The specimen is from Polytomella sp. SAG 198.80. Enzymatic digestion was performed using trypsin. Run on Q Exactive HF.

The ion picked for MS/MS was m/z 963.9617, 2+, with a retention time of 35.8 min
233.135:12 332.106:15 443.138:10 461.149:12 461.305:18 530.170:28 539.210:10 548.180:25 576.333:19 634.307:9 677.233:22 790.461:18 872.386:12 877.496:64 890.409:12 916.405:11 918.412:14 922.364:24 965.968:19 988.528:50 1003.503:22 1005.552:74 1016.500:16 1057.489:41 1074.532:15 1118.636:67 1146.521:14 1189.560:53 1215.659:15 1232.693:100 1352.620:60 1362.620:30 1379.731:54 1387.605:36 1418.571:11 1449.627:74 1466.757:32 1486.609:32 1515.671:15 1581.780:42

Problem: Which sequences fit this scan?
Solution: [Acetyl]-SSEDSFNIQSTIDSVKK
Est. probability: 99%
Other contenders: none in contention

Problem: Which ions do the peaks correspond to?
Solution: y9 (1005.552), y10 (1118.636), y8 (877.496), y12 (1379.731), y9-NH3 (988.528), b5-H2O (530.170), b5 (548.180), b8 (922.364), b6-H2O (677.233), y5 (576.333), y7 (790.461), y4 (461.305), y11-NH3 (1215.659), internal SED (332.106), b4 (461.149), b4-H2O (443.138)